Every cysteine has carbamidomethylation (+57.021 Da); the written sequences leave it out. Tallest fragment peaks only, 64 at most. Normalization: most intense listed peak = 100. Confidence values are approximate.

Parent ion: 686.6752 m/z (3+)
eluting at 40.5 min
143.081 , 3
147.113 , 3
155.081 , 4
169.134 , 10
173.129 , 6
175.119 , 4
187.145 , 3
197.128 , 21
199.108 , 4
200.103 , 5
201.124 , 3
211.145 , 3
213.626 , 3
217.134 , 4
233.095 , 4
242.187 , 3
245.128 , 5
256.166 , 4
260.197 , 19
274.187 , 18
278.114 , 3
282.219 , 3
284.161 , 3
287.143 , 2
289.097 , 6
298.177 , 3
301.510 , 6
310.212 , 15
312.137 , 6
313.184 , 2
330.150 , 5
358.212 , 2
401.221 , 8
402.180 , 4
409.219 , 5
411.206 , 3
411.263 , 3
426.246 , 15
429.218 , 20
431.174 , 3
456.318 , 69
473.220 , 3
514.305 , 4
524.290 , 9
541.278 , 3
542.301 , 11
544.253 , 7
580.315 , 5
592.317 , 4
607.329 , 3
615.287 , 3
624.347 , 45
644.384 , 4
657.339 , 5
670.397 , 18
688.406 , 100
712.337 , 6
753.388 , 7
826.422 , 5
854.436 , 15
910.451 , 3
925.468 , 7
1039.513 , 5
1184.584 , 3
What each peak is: {"143.081": "b_2", "175.119": "y_1", "213.626": "y_4++", "256.166": "b_3", "289.097": "int CGA", "313.184": "int IAQ", "402.180": "int ALCG", "409.219": "y_4-NH3", "426.246": "y_4", "473.220": "b_5", "544.253": "b_6", "624.347": "y_6", "657.339": "b_7", "753.388": "y_7", "854.436": "y_8", "925.468": "y_9", "1039.513": "y_10"}
Ranked matches:
#1 AALCGAIAQYNATEPTPGPR | 99%
Formula: C88H140N26O29S | Monoisotopic mass: 2057.0000 Da | Share of listed intensity explained: 24% | Precursor neutral mass: 2057.004 Da | Stretches of unproven order: C4-G5, A8-Y10, P15-T16, P17-P19

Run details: Source organism: Streptomyces peucetius subsp. caesius. The proteins had been digested by trypsin. Instrument: Q Exactive HF (fragmentation by HCD).